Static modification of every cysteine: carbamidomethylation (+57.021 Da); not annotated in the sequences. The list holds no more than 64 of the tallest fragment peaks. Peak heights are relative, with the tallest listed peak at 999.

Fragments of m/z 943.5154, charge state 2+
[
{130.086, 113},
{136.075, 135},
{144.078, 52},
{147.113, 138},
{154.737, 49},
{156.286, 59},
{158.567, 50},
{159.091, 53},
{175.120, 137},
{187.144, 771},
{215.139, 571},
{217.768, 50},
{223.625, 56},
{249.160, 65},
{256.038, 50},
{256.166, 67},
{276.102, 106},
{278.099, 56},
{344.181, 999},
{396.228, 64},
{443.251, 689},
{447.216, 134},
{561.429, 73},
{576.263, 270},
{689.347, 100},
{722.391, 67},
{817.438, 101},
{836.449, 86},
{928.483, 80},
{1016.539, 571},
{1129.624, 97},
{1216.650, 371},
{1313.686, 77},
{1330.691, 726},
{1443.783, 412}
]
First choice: TIEVLNSIAQKIEGNEK
Estimated confidence: 99%
PTMs: none
Calculated mass: 1885.0157 Da
Precursor mass error: +0.3 ppm
Intensity explained: 85%
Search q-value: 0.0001
Precursor neutral mass: 1885.016 Da
Explained peaks:
| m/z | ion |
|---|---|
| 130.086 | y_1-NH3 |
| 147.113 | y_1 |
| 187.144 | a_2 |
| 215.139 | b_2 |
| 344.181 | b_3 |
| 443.251 | b_4 |
| 447.216 | y_4 |
| 576.263 | y_5 |
| 689.347 | y_6 |
| 722.391 | y_13++ |
| 817.438 | y_7 |
| 836.449 | y_15++ |
| 928.483 | y_8-NH3 |
| 1016.539 | y_9 |
| 1129.624 | y_10 |
| 1216.650 | y_11 |
| 1313.686 | y_12-NH3 |
| 1330.691 | y_12 |
| 1443.783 | y_13 |

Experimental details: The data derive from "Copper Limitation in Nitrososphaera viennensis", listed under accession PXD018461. The sample was taken from Nitrososphaera viennensis EN76. The protease used was trypsin. Acquired on Q Exactive Plus. Fragment peaks have been charge-reduced to 1+ wherever their charge could be determined.